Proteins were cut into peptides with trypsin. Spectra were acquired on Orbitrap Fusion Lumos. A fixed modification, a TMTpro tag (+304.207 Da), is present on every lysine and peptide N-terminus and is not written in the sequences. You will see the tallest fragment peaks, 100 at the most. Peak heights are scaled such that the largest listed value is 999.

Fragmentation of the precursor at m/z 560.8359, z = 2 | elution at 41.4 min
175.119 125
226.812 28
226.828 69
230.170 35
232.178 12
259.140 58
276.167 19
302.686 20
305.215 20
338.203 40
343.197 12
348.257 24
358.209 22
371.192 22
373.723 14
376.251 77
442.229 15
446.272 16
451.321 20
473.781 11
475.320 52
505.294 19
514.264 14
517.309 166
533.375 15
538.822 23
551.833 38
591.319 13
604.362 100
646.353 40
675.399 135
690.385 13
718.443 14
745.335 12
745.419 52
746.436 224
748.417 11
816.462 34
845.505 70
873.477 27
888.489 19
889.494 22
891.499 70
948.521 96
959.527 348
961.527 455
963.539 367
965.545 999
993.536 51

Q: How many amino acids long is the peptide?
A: 8 residues in total.

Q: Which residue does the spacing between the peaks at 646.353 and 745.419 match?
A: The separation is 99.066, consistent with valine (V) at residue mass 99.068.

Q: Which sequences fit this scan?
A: AVEAAVTR
Reliability: 99%

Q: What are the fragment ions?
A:
175.12	y1
259.14	y2-NH3
276.17	y2
305.22	cleaved tag
343.20	internal-AAVT
348.26	a1
358.21	y3-NH3
371.19	internal-VEAA
376.25	b1
446.27	y4
475.32	b2
517.31	y5
551.83	parent-H2O++
604.36	b3
646.35	y6
675.40	b4
718.44	a5
745.42	y7
746.44	b5
845.51	b6

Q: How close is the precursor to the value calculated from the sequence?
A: The m/z should be 560.8359 in theory, so the error is 0.0 ppm.